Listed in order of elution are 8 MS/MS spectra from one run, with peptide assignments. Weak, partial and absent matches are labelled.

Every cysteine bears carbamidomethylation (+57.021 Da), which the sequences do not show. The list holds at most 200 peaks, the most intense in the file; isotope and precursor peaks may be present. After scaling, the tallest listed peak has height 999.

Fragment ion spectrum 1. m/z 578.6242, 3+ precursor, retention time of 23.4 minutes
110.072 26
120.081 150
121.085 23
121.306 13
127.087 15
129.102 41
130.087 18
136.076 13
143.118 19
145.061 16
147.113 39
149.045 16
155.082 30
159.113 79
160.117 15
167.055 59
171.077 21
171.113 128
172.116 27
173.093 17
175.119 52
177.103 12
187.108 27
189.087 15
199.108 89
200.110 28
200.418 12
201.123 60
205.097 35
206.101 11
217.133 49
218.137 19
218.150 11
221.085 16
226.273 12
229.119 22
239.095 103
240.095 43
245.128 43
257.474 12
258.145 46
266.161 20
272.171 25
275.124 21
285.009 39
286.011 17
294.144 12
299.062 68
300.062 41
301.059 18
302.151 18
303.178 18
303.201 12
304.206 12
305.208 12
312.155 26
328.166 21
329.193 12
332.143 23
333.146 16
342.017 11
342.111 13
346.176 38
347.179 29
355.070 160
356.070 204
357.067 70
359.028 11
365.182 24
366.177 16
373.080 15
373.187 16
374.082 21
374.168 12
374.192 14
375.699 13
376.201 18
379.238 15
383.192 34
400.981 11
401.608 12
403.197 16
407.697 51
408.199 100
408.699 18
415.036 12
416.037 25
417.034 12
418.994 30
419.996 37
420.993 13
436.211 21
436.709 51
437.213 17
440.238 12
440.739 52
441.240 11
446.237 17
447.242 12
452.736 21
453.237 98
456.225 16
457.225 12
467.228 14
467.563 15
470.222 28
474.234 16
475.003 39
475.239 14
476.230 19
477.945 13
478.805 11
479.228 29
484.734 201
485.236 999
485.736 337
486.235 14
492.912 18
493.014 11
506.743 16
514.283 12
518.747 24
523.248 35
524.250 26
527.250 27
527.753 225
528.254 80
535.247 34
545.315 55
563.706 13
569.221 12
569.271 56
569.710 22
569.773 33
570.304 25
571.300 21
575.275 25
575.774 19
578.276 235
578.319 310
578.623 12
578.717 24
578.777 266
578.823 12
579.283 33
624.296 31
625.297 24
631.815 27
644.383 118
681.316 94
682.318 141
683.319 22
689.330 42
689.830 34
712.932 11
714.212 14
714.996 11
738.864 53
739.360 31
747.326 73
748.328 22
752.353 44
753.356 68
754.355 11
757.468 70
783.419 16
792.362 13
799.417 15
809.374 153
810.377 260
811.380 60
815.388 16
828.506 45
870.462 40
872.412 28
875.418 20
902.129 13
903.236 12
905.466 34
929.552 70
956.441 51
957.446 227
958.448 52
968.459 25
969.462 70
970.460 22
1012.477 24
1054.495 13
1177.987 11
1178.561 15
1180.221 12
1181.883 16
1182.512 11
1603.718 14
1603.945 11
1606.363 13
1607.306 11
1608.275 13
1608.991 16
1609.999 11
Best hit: SGLVDIHHKPDGSSER, probability 90%
Peak assignments: 110.07 = imm(H); 145.06 = b2; 175.12 = y1; 258.15 = b3; 373.19 = y3-18; 374.17 = y7^2; 492.91 = y13^3; 506.74 = y9^2; 535.25 = y5; 575.28 = y10^2; 575.77 = y10^2 iso1; 578.62 = precursor^3; 631.82 = y11^2; 689.33 = y12^2; 689.83 = y12^2 iso1; 738.86 = y13^2; 739.36 = y13^2 iso1; 747.33 = y7; 748.33 = y7 iso1; 875.42 = y8; 1012.48 = y9
Likely interfering peptide: TPFGAGTSSSSR, 2+, precursor 577.77. Ions: 199.11 = b2; 346.18 = b3; 403.20 = b4; 436.21 = y4; 474.23 = b5; 523.25 = y5; 624.30 = y6; 681.32 = y7; 752.35 = y8; 809.37 = y9; 956.44 = y10

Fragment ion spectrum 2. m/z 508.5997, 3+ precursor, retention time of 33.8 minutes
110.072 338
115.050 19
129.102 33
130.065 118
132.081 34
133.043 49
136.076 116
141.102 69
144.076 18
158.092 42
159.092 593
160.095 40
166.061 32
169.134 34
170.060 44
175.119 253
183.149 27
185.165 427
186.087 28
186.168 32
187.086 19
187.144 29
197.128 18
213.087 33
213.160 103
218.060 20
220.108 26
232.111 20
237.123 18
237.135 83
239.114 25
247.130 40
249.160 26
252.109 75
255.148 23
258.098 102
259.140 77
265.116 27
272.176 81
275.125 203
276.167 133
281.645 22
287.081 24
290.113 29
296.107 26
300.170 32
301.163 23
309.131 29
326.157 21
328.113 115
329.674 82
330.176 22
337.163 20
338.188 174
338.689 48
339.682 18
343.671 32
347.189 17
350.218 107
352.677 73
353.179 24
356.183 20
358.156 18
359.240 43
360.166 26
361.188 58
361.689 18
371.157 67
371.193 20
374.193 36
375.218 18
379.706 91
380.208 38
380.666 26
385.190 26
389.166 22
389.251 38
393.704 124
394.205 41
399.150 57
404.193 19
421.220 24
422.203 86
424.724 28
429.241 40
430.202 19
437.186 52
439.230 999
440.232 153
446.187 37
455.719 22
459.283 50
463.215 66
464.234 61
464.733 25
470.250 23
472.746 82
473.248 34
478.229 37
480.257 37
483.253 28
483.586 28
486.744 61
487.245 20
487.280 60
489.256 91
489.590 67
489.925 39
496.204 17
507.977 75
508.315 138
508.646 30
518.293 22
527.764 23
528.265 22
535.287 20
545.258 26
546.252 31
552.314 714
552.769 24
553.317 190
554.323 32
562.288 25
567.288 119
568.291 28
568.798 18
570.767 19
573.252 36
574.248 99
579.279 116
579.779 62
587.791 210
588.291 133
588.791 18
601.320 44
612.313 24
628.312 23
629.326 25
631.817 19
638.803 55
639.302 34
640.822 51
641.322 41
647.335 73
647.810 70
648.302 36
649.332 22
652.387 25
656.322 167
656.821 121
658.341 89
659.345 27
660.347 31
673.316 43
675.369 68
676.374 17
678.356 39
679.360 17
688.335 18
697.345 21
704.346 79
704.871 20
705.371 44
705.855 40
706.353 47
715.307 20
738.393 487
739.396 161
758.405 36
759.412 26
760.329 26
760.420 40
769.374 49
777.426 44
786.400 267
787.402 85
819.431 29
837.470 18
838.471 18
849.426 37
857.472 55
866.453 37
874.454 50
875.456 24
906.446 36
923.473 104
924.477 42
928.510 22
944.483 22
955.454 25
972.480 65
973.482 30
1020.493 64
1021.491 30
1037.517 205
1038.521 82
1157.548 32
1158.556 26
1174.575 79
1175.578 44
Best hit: IVHHNGQWIYTR, probability 99%
Peak assignments: 110.07 = imm(H); 136.08 = imm(Y); 158.09 = y1-17; 159.09 = imm(W); 160.10 = imm(W) iso1; 175.12 = y1; 185.17 = a2; 186.09 = internal-GQ; 186.17 = a2 iso1; 213.16 = b2; 237.12 = internal-YT-28; 237.14 = internal-VH; 247.13 = internal-HH-28; 252.11 = internal-HN; 259.14 = y2-17; 265.12 = internal-YT; 272.18 = internal-WI-28; 275.13 = internal-HH; 276.17 = y2; 300.17 = internal-WI; 301.16 = b5^2; 309.13 = internal-HNG; 329.67 = b6^2; 330.18 = b6^2 iso1; 350.22 = b3; 361.19 = y5-17^2; 361.69 = y5-17^2 iso1; 374.19 = internal-VHH; 385.19 = b7-17^2; 389.17 = internal-HHN; 393.70 = b7^2; 394.21 = b7^2 iso1; 421.22 = y3-18; 422.20 = y3-17; 424.72 = y6-18^2; 437.19 = internal-HNGQ; 439.23 = y3; 440.23 = y3 iso1; 446.19 = internal-HHNG; 459.28 = a4; 478.23 = b8-17^2; 486.74 = b8^2; 487.25 = b8^2 iso1; 487.28 = b4; 535.29 = y4-17; 552.31 = y4; 553.32 = y4 iso1; 554.32 = y4 iso2; 579.28 = y9-17^2; 579.78 = y9-17^2 iso1; 587.79 = y9^2; 588.29 = y9^2 iso1; 588.79 = y9^2 iso2; 601.32 = b5; 647.81 = y10-17^2; 656.32 = y10^2; 656.82 = y10^2 iso1; 658.34 = b6; 659.35 = b6 iso1; 697.35 = y11-17^2; 705.86 = y11^2; 706.35 = y11^2 iso1; 738.39 = y5; 739.40 = y5 iso1; 758.41 = a7; 759.41 = a7 iso1; 769.37 = b7-17; 786.40 = b7; 787.40 = b7 iso1; 849.43 = y6-17; 866.45 = y6; 906.45 = y7-17; 923.47 = y7; 924.48 = y7 iso1; 944.48 = a8; 955.45 = b8-17; 972.48 = b8; 973.48 = b8 iso1; 1020.49 = y8-17; 1021.49 = y8-17 iso1; 1037.52 = y8; 1038.52 = y8 iso1; 1157.55 = y9-17; 1158.56 = y9-17 iso1; 1174.58 = y9; 1175.58 = y9 iso1

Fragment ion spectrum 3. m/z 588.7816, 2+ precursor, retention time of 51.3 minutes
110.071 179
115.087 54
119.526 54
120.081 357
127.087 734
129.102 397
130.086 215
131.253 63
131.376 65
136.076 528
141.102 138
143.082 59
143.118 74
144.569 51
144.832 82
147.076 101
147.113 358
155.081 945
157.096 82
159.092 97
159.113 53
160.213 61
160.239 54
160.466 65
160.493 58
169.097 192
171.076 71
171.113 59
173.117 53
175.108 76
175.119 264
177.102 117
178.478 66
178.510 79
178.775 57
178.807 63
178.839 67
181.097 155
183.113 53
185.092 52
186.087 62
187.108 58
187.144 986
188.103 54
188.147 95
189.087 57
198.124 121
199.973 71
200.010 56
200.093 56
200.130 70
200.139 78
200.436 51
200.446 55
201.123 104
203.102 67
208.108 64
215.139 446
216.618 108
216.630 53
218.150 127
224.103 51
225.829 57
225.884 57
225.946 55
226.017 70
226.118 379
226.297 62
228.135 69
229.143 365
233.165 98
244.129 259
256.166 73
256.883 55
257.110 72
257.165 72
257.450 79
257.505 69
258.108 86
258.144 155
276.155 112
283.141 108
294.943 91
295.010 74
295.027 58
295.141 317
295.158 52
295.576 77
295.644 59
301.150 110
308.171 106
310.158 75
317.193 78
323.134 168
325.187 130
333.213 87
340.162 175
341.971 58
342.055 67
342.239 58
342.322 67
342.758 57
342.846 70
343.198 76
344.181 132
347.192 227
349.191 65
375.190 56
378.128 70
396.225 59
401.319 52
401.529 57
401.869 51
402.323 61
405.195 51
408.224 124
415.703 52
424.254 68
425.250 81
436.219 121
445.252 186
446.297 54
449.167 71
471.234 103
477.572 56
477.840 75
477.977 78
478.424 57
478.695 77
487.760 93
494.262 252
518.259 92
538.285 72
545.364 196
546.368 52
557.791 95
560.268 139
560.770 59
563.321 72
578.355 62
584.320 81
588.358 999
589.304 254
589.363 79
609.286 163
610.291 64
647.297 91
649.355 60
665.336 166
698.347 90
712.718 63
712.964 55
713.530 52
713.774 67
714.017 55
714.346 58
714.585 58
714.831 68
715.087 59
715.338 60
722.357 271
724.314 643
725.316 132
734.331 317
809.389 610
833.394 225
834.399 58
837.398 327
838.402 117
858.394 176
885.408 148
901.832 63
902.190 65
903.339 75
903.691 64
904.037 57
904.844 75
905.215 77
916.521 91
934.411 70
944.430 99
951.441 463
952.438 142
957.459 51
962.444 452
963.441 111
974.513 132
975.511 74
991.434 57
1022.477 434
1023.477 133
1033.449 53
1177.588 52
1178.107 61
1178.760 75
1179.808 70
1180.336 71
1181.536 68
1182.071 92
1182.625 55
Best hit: GPANIDDFAEK, probability 99%
Peak assignments: 120.08 = imm(F); 127.09 = a2; 129.10 = y1-18; 130.09 = y1-17; 147.11 = y1; 155.08 = b2; 198.12 = a3; 208.11 = b3-18; 226.12 = b3; 258.14 = y2-18; 276.16 = y2; 283.14 = internal-PAN; 323.13 = b4-17; 340.16 = b4; 347.19 = y3; 378.13 = internal-DDF; 396.23 = internal-PANI; 436.22 = b5-17; 449.17 = internal-DDFA; 494.26 = y4; 560.27 = y10^2; 560.77 = y10^2 iso1; 609.29 = y5; 610.29 = y5 iso1; 724.31 = y6; 725.32 = y6 iso1; 837.40 = y7; 838.40 = y7 iso1; 934.41 = y8-17; 951.44 = y8; 952.44 = y8 iso1; 1022.48 = y9; 1023.48 = y9 iso1

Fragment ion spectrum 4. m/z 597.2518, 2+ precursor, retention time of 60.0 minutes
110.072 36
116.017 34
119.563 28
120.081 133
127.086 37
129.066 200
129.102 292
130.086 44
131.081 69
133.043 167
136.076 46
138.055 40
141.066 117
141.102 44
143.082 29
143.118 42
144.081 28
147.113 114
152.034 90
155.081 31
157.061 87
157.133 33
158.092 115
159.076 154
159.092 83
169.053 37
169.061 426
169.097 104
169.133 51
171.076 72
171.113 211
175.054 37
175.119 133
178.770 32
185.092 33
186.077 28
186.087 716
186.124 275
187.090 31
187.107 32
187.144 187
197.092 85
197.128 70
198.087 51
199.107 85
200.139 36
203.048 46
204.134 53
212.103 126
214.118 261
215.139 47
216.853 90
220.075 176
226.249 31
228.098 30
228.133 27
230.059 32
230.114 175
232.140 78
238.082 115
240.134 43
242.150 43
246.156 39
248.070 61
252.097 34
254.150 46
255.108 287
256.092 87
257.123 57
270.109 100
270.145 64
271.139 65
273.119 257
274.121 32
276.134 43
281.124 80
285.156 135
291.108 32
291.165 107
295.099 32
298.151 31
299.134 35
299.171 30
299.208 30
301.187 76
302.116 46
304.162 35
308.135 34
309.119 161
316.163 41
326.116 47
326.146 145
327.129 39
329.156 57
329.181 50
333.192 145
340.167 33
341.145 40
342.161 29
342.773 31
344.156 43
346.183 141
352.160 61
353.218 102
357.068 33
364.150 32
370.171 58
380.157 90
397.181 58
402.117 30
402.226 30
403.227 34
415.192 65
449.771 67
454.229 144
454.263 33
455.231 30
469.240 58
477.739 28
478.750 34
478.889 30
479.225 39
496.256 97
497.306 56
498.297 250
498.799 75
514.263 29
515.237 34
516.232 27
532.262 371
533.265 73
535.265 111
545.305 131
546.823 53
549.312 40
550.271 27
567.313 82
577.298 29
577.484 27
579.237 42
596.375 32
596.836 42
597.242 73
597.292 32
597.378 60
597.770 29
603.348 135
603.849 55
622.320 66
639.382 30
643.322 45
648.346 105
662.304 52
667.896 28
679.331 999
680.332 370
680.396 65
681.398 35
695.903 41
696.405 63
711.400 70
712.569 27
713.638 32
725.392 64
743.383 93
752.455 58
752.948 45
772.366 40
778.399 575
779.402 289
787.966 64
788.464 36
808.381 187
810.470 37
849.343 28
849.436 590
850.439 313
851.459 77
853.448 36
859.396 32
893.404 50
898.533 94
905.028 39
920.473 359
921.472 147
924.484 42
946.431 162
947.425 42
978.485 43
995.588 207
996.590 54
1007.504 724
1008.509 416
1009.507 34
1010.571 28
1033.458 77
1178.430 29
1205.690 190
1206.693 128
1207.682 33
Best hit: CSSSEFYWK, probability 90%
Peak assignments: 120.08 = imm(F); 129.10 = y1-18; 130.09 = y1-17; 133.04 = a1; 136.08 = imm(Y); 147.11 = y1; 159.09 = imm(W); 220.08 = a2; 230.06 = b2-18; 248.07 = b2; 316.16 = y2-17; 333.19 = y2; 479.23 = y3-17; 496.26 = y3; 643.32 = y4; 772.37 = y5; 859.40 = y6; 946.43 = y7; 1033.46 = y8
Likely interfering peptide: GQSAAVFWNGR, 2+, precursor 596.80. Ions: 175.12 = y1; 186.09 = b2; 232.14 = y2; 273.12 = b3; 344.16 = b4; 346.18 = y3; 415.19 = b5; 514.26 = b6; 532.26 = y4; 679.33 = y5; 778.40 = y6; 849.44 = y7; 920.47 = y8; 1007.50 = y9

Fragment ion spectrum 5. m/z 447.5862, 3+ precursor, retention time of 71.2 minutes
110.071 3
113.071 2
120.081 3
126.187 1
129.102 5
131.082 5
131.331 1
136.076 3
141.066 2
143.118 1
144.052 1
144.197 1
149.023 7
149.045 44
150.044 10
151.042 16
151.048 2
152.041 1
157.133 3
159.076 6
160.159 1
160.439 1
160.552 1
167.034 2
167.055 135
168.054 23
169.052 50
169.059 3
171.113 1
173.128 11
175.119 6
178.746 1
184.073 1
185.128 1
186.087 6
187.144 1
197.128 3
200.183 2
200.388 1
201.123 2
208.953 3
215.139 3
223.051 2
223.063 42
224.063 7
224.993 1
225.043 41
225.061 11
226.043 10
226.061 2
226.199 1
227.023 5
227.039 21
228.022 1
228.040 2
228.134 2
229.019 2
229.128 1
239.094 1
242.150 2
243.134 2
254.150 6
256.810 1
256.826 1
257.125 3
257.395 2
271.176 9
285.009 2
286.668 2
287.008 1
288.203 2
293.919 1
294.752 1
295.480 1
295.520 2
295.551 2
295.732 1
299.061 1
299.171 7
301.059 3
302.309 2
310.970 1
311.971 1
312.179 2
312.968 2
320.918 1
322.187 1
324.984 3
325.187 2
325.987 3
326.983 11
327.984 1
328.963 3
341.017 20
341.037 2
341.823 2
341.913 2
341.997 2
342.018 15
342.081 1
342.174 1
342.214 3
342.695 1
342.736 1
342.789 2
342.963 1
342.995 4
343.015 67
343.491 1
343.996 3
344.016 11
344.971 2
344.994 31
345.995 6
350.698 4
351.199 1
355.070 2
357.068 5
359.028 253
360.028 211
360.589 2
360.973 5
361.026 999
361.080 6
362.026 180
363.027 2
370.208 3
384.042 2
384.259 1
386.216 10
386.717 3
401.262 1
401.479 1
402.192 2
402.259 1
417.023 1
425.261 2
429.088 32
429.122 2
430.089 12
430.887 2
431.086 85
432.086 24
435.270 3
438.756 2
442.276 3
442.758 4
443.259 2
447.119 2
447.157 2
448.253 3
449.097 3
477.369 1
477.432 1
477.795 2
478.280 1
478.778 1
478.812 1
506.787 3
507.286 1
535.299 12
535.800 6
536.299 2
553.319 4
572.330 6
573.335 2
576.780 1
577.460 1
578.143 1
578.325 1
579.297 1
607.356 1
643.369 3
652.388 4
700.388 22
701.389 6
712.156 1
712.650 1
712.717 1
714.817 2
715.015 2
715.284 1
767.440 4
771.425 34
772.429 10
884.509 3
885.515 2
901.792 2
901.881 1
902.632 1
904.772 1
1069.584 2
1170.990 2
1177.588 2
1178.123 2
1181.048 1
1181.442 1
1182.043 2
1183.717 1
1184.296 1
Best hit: ASIGGAIAGAHFIR, probability 60%; anything else, probability 40%
Peak assignments: 110.07 = imm(H); 120.08 = imm(F); 131.08 = a2; 141.07 = b2-18; 159.08 = b2; 175.12 = y1; 254.15 = b3-18; 271.18 = y2-17; 286.67 = y4^2; 288.20 = y2; 322.19 = y5^2; 350.70 = y6^2; 351.20 = y6^2 iso1; 386.22 = y7^2; 386.72 = y7^2 iso1; 435.27 = y3; 442.76 = y8^2; 443.26 = y8^2 iso1; 478.28 = y9^2; 478.78 = y9^2 iso1; 506.79 = y10^2; 507.29 = y10^2 iso1; 535.30 = y11^2; 535.80 = y11^2 iso1; 536.30 = y11^2 iso2; 572.33 = y4; 573.34 = y4 iso1; 643.37 = y5; 700.39 = y6; 701.39 = y6 iso1; 771.43 = y7; 772.43 = y7 iso1; 884.51 = y8; 885.52 = y8 iso1; 1069.58 = y11

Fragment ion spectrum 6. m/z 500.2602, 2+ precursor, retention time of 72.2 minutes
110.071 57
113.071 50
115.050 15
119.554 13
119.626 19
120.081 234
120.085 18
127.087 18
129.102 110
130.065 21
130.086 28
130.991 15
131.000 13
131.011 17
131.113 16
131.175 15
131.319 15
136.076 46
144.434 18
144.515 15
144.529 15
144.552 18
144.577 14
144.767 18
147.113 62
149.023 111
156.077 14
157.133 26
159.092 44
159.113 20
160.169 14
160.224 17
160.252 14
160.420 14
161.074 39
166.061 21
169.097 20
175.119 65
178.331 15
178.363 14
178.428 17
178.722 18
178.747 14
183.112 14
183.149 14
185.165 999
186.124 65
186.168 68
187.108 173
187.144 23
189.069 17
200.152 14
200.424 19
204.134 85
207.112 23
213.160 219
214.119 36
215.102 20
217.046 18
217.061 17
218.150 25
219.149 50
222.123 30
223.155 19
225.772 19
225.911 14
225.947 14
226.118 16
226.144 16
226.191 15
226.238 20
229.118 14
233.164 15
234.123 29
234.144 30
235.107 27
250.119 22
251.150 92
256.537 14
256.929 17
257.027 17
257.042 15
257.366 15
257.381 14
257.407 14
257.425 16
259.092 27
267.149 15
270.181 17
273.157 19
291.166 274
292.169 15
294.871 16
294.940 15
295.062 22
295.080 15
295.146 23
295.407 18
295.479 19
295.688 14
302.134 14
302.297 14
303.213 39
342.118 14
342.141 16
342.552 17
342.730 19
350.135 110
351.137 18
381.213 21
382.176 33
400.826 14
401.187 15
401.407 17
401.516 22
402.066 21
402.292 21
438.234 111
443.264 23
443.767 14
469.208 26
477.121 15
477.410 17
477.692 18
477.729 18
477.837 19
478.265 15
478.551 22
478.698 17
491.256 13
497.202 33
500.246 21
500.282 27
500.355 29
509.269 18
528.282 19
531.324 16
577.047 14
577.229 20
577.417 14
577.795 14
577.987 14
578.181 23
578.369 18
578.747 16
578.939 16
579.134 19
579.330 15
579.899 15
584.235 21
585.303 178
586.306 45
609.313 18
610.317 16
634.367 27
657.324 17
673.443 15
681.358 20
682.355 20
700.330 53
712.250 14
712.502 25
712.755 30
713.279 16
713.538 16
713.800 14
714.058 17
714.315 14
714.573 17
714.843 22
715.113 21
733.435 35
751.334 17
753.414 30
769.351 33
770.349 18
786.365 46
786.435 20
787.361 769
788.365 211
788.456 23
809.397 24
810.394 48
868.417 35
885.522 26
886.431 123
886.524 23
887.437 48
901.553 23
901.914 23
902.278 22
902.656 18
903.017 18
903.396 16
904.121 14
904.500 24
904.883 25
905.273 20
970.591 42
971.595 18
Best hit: LVSDFFSGK, probability 99%
Peak assignments: 120.08 = imm(F); 129.10 = y1-18; 130.09 = y1-17; 147.11 = y1; 185.17 = a2; 186.12 = y2-18; 186.17 = a2 iso1; 187.11 = y2-17; 204.13 = y2; 207.11 = internal-FS-28; 213.16 = b2; 235.11 = internal-FS; 267.15 = internal-FF-28; 273.16 = y3-18; 291.17 = y3; 292.17 = y3 iso1; 295.15 = internal-FF; 302.13 = internal-VSD; 350.14 = internal-SDF; 351.14 = internal-SDF iso1; 382.18 = internal-FFS; 438.23 = y4; 491.26 = precursor-18^2; 497.20 = internal-SDFF; 585.30 = y5; 586.31 = y5 iso1; 700.33 = y6; 769.35 = y7-18; 770.35 = y7-18 iso1; 787.36 = y7; 788.37 = y7 iso1; 868.42 = y8-18; 886.43 = y8; 887.44 = y8 iso1

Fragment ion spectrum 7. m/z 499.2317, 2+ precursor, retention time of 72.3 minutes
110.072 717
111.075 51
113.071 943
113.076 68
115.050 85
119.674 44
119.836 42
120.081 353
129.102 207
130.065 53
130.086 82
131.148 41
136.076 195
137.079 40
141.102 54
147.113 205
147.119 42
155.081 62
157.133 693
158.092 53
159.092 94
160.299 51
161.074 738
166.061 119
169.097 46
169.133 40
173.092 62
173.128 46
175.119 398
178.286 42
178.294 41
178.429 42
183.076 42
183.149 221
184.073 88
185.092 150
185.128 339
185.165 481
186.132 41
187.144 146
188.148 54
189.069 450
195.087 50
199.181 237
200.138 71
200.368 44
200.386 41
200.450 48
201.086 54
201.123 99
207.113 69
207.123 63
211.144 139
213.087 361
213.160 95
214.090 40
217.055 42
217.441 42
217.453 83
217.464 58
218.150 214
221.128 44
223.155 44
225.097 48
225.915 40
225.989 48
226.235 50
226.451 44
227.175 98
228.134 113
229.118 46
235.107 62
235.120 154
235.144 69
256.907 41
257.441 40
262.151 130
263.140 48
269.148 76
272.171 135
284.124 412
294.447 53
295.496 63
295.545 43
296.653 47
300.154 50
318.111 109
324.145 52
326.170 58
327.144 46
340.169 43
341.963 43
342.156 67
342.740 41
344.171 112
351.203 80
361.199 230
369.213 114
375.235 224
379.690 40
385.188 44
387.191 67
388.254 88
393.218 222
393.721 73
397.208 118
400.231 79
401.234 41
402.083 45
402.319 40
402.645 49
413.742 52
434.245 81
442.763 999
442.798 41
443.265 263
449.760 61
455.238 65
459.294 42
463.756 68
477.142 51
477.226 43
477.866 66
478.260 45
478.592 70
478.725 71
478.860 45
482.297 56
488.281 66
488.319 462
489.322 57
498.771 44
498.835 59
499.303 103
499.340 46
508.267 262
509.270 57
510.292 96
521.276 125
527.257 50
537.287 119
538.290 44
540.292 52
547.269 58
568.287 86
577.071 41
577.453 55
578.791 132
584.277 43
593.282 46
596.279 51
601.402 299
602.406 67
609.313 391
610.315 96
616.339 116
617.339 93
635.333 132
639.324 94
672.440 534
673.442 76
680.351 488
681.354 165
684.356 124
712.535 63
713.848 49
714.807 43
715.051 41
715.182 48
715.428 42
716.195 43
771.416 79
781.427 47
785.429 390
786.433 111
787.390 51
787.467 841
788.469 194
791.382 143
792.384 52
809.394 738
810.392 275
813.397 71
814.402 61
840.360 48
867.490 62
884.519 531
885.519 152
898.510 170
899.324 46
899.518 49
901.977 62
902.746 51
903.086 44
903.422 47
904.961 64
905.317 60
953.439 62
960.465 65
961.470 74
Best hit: GMEATFWR, probability 99%
Peak assignments: 120.08 = imm(F); 158.09 = y1-17; 159.09 = imm(W); 161.07 = a2; 175.12 = y1; 189.07 = b2; 318.11 = b3; 344.17 = y2-17; 361.20 = y2; 508.27 = y3; 509.27 = y3 iso1; 609.31 = y4; 610.32 = y4 iso1; 680.35 = y5; 681.35 = y5 iso1; 791.38 = y6-18; 792.38 = y6-18 iso1; 809.39 = y6; 810.39 = y6 iso1
Likely interfering peptide: IPDALLISR, 2+, precursor 499.31. Ions: 211.14 = b2; 262.15 = y2; 326.17 = b3; 375.24 = y3; 397.21 = b4; 488.32 = y4; 510.29 = b5; 601.40 = y5; 672.44 = y6; 787.47 = y7; 884.52 = y8

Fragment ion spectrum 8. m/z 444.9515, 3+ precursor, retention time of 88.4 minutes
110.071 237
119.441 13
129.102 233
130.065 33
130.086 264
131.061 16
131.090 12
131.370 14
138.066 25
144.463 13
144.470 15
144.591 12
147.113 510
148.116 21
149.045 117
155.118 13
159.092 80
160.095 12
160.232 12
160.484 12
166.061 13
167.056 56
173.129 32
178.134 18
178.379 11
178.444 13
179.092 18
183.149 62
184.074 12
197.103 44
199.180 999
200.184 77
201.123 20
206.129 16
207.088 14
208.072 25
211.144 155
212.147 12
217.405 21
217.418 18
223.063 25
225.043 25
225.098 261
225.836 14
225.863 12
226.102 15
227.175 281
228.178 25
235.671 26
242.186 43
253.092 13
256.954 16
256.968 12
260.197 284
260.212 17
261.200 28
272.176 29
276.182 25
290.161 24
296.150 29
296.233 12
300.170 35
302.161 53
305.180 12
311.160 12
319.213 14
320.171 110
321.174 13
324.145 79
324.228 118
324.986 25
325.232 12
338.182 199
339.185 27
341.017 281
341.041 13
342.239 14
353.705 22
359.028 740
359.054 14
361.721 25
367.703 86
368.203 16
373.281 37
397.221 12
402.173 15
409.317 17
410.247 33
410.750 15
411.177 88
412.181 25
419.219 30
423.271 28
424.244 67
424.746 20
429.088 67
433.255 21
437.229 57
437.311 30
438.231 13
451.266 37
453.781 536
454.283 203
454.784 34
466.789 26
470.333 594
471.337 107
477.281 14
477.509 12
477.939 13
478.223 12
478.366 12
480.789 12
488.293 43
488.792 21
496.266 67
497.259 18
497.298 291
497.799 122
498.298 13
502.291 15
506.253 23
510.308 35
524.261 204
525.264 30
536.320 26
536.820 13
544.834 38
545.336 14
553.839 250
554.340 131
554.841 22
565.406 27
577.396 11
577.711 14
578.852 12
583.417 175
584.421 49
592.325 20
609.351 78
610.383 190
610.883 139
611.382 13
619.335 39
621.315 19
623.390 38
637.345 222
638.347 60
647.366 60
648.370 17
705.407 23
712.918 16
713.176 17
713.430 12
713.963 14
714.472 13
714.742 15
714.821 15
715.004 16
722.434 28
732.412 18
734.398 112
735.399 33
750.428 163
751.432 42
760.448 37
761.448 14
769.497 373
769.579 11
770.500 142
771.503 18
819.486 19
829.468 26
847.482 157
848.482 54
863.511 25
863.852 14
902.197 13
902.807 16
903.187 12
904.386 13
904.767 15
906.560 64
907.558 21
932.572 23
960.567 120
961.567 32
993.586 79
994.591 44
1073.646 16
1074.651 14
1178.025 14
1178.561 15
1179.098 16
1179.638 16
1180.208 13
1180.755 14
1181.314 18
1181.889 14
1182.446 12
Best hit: LLLSHWLPLIK, probability 99%
Peak assignments: 110.07 = imm(H); 129.10 = y1-18; 130.09 = y1-17; 131.09 = y1-17 iso1; 147.11 = y1; 148.12 = y1 iso1; 159.09 = imm(W); 160.10 = imm(W) iso1; 173.13 = internal-LS-28; 183.15 = internal-LP-28; 197.10 = internal-SH-28; 199.18 = a2; 200.18 = a2 iso1; 201.12 = internal-LS; 207.09 = internal-SH-18; 211.14 = internal-LP; 212.15 = internal-LP iso1; 225.10 = internal-SH; 226.10 = internal-SH iso1; 227.18 = b2; 228.18 = b2 iso1; 235.67 = y4^2; 242.19 = y2-18; 260.20 = y2; 261.20 = y2 iso1; 272.18 = internal-WL-28; 296.15 = internal-HW-28; 300.17 = internal-WL; 320.17 = internal-LSH-18; 321.17 = internal-LSH-18 iso1; 324.15 = internal-HW; 324.23 = internal-LPL; 325.23 = internal-LPL iso1; 338.18 = internal-LSH; 339.19 = internal-LSH iso1; 373.28 = y3; 397.22 = internal-WLP; 411.18 = internal-SHW; 412.18 = internal-SHW iso1; 437.23 = internal-HWL; 437.31 = internal-LPLI; 438.23 = internal-HWL iso1; 451.27 = internal-LLSH; 453.78 = y7^2; 454.28 = y7^2 iso1; 454.78 = y7^2 iso2; 470.33 = y4; 471.34 = y4 iso1; 480.79 = b8^2; 488.29 = y8-18^2; 488.79 = y8-18^2 iso1; 497.30 = y8^2; 497.80 = y8^2 iso1; 498.30 = y8^2 iso2; 510.31 = internal-WLPL; 524.26 = internal-LSHW; 525.26 = internal-LSHW iso1; 544.83 = y9-18^2; 545.34 = y9-18^2 iso1; 553.84 = y9^2; 554.34 = y9^2 iso1; 554.84 = y9^2 iso2; 583.42 = y5; 584.42 = y5 iso1; 610.38 = y10^2; 610.88 = y10^2 iso1; 611.38 = y10^2 iso2; 722.43 = a6; 732.41 = b6-18; 750.43 = b6; 751.43 = b6 iso1; 769.50 = y6; 770.50 = y6 iso1; 771.50 = y6 iso2; 863.51 = b7; 906.56 = y7; 907.56 = y7 iso1; 932.57 = a8; 960.57 = b8; 961.57 = b8 iso1; 993.59 = y8; 994.59 = y8 iso1; 1073.65 = b9; 1074.65 = b9 iso1

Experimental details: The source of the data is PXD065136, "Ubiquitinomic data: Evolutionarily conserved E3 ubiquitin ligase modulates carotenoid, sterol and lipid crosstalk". Taxon: Phaffia rhodozyma. Sample details: strain: CBS 6938; genotype: wild type; material: cells; time: 12 h culture; extract: K-ε-GG ubiquitin remnant peptide enrichment. The digest was prepared with trypsin. Instrument: Q Exactive HF-X, HCD.